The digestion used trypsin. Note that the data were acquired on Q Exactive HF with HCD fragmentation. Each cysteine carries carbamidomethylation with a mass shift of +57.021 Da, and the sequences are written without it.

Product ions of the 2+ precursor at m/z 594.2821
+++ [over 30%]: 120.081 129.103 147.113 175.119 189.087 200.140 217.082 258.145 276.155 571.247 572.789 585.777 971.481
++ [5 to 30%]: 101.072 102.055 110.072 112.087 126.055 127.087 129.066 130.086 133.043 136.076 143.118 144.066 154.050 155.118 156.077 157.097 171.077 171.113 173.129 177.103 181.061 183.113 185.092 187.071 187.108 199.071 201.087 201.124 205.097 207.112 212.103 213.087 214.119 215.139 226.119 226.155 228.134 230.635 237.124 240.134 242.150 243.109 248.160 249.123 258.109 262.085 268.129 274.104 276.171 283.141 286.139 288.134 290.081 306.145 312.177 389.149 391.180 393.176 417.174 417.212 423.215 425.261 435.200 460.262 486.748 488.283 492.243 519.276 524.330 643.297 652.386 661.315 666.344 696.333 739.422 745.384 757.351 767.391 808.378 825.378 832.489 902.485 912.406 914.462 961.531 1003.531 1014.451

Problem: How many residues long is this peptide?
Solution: It has 10 residues.

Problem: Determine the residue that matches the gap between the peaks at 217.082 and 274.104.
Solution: Spacing 57.022 -> glycine (G), residue mass 57.021.

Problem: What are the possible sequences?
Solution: SEGFTFKDEK
Match probability: 99%

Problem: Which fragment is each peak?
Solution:
| m/z | ion |
|---|---|
| 102.055 | imm. E |
| 120.081 | imm. F |
| 129.103 | y(1)-H2O |
| 130.086 | y(1)-NH3 |
| 147.113 | y(1) |
| 189.087 | a(2) |
| 199.071 | b(2)-H2O |
| 217.082 | b(2) |
| 258.145 | y(2)-H2O |
| 274.104 | b(3) |
| 276.155 | y(2) |
| 288.134 | int. GFT-H2O |
| 306.145 | int. GFT |
| 391.180 | y(3) |
| 492.243 | int. TFKD |
| 519.276 | y(4) |
| 666.344 | y(5) |
| 767.391 | y(6) |
| 912.406 | b(8) |
| 914.462 | y(7) |
| 971.481 | y(8) |

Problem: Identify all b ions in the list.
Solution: b2, b3 and b8.

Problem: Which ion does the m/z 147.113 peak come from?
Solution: m/z 147.113 represents y(1), namely the last residue (K), charge 1+.